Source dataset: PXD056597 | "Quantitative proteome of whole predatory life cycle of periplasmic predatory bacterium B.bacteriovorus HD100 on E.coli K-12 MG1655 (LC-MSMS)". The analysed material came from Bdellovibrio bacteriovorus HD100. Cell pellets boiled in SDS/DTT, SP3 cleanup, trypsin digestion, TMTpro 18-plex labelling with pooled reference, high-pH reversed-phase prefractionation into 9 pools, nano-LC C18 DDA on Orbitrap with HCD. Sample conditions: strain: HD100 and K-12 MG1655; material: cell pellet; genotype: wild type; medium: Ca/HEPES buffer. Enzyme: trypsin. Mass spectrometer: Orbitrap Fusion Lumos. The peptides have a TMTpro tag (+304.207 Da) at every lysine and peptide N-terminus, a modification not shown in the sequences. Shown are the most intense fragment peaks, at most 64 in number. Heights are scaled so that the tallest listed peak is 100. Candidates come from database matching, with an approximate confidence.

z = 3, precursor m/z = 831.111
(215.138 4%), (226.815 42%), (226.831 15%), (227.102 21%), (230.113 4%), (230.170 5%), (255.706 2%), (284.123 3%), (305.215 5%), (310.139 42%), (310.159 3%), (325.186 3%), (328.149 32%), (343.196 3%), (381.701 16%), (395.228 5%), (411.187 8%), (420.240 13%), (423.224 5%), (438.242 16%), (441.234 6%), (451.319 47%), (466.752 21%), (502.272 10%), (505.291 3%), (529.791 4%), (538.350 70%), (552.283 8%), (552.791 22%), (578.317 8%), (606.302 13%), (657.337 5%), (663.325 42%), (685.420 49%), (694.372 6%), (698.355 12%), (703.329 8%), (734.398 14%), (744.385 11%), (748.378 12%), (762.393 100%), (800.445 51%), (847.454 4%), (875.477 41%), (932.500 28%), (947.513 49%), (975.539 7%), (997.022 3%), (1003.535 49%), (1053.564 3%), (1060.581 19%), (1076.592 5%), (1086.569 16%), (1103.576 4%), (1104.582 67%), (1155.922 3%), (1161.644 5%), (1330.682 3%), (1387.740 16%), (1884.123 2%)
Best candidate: DGEGVLGATPETLFDFSK
ID confidence: near certain
Formula: C100[13C]14H177N21[15N]4O36
Calculated mass: 2490.3139 Da
Share of listed intensity explained: 76%
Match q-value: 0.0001
Protein: Menaquinone-specific isochorismate synthase (menF, Q6MHQ4)
Position in protein: 164-181
Species: Bdellovibrio bacteriovorus
Precursor neutral mass: 2490.311 Da
Stretches of unproven order: G2-E3, P10-E11, T12-L13
Ions assigned: 215.138 internal TL | 227.102 internal PE | 230.113 internal GAT | 305.215 tag ion | 310.139 internal TPE-H2O | 328.149 internal TPE | 343.196 internal LGAT | 420.240 b1 | 441.234 internal PETL | 451.319 y1 | 538.350 y2 | 606.302 b3 | 663.325 b4 | 685.420 y3 | 694.372 y9++ | 703.329 internal PETLFD | 734.398 a5 | 744.385 b5-H2O | 762.393 b5 | 800.445 y4 | 875.477 b6 | 932.500 b7 | 947.513 y5 | 975.539 a8 | 1003.535 b8 | 1076.592 a9 | 1086.569 b9-H2O | 1104.582 b9 | 1161.644 y7 | 1330.682 b11 | 1387.740 y9